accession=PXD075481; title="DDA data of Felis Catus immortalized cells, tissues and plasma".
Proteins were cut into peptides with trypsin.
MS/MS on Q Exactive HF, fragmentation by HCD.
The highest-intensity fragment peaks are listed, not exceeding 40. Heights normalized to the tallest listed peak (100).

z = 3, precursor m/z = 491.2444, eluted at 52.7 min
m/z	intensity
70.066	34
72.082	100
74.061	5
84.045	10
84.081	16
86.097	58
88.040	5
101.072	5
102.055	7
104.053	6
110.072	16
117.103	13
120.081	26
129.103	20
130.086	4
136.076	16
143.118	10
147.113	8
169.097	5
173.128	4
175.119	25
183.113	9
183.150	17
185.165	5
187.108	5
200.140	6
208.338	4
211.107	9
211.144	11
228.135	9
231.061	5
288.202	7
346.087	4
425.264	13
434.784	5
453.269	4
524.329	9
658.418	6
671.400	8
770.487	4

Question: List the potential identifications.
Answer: VQVDDDEFVHIR (confidence 99%)

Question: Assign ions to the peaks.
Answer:
72.082,immonium V
84.045,immonium E-H2O
86.097,immonium L/I
88.040,immonium D
101.072,immonium Q
102.055,immonium E
110.072,immonium H
120.081,immonium F
175.119,y1
200.140,a2
211.107,b2-NH3
228.135,b2
231.061,int DD
288.202,y2
346.087,int DDD
425.264,y3
524.329,y4
671.400,y5